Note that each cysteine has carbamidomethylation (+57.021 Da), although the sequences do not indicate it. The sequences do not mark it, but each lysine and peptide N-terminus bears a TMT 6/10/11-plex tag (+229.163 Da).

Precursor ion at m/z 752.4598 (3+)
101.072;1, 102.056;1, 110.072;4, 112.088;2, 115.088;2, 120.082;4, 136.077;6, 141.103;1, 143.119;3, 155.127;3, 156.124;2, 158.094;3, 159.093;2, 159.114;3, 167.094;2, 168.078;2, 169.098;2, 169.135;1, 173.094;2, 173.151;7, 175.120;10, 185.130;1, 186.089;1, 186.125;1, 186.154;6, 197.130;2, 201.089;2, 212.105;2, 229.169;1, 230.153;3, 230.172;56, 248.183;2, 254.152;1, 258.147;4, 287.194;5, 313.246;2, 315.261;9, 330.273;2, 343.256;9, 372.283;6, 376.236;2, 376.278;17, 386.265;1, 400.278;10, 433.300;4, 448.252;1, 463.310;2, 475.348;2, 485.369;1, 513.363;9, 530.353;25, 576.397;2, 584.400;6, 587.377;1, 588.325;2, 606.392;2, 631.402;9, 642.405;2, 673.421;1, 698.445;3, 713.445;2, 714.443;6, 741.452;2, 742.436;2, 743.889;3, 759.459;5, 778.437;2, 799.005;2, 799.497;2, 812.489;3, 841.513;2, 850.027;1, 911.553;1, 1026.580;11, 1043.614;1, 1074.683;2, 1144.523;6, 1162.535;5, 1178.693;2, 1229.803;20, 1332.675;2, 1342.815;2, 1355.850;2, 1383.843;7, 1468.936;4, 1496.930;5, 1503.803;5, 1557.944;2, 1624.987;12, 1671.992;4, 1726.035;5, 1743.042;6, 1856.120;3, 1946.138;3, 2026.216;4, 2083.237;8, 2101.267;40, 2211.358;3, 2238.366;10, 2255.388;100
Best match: GLLANNVDKLQTPGK
ID confidence: 99%
Chemical formula: C92[13C]12H178N23[15N]3O28
Matched intensity: 60%
Bond coverage: 14 of 14
Taxon: Cupriavidus necator
Precursor neutral mass: 2254.358 Da
Order not fixed by the main ion series: none
Explained peaks: 101.07 is Q immonium, 230.17 is intact tag, 287.19 is b_1, 372.28 is a_2, 376.28 is y_1, 400.28 is b_2, 433.30 is y_2, 485.37 is a_3, 513.36 is b_3, 530.35 is y_3, 584.40 is b_4, 631.40 is y_4, 698.45 is b_5, 713.45 is y_9-H2O^2, 714.44 is DKLQ internal, 741.45 is y_5-H2O, 742.44 is y_5-NH3, 759.46 is y_5, 812.49 is b_6, 911.55 is b_7, 1026.58 is b_8, 1229.80 is y_7, 1355.85 is a_9, 1383.84 is b_9, 1468.94 is a_10, 1496.93 is b_10, 1557.94 is y_10, 1624.99 is b_11, 1671.99 is y_11, 1726.04 is b_12, 1743.04 is y_12, 1856.12 is y_13, 2255.39 is precursor

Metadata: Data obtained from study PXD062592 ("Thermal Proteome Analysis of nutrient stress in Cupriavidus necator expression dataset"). The material is from Cupriavidus necator H16. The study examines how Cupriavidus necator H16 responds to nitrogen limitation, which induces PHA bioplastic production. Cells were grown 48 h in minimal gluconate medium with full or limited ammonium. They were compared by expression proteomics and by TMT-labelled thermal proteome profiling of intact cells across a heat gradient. Experimental condition: strain: H16; material: cells. For digestion, trypsin was used. The mass spectrometer was Q Exactive. Multiply charged fragments may be listed at their singly charged m/z, since the data were charge-deconvoluted.